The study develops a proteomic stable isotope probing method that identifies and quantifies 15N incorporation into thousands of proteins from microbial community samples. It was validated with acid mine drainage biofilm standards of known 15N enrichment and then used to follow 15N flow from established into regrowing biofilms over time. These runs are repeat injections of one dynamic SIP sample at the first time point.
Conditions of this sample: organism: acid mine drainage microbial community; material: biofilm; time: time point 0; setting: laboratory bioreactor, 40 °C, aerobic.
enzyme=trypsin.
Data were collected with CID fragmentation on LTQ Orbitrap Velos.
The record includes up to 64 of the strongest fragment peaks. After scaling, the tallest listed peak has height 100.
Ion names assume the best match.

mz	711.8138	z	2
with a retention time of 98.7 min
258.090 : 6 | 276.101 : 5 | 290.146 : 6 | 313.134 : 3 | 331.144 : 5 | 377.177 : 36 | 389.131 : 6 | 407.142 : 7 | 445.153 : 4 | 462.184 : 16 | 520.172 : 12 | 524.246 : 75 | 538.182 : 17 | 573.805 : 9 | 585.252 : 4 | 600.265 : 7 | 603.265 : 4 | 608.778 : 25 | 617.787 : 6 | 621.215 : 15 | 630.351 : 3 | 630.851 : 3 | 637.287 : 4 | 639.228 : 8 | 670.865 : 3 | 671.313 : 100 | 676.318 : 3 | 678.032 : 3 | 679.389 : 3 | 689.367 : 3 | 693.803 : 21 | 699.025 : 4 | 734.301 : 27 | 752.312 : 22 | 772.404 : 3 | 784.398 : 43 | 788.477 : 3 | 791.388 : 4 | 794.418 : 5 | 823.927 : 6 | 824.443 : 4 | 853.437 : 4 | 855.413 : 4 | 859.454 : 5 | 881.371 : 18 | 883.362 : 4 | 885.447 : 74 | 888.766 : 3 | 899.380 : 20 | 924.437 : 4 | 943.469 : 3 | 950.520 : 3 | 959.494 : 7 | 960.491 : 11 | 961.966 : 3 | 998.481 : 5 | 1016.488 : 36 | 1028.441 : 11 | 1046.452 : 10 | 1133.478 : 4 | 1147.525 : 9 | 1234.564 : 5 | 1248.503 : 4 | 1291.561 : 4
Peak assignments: y2 +DR at 290.146 | y3 +S at 377.177 | y4 +F at 524.246 | y5 +F at 671.313 | y6 +L at 784.398 | y7 +T at 885.447 | y8 +M at 1016.488 | y9 +M at 1147.525 | y10 +S at 1234.564 | y10²⁺ at 617.787 | b3 +MGS at 276.101 | b4 +M at 407.142 | b5 +M at 538.182 | b6 +T at 639.228 | b7 +L at 752.312 | b8 +F at 899.380 | b9 +F at 1046.452 | b10 +S at 1133.478 | b11 +D at 1248.503 | y8-H2O at 998.481 | y10-H2O²⁺ at 608.778 | y11-H2O²⁺ at 637.287 | b3-H2O at 258.090 | b4-H2O at 389.131 | b5-H2O at 520.172 | b6-H2O at 621.215 | b7-H2O at 734.301 | b8-H2O at 881.371 | b9-H2O at 1028.441
Call: MGSMMTLFFSDR (prob. 99%)
Molecular formula: C61H95N15O18S3
Theoretical neutral mass: 1421.6142 Da
Error: -0.8 ppm
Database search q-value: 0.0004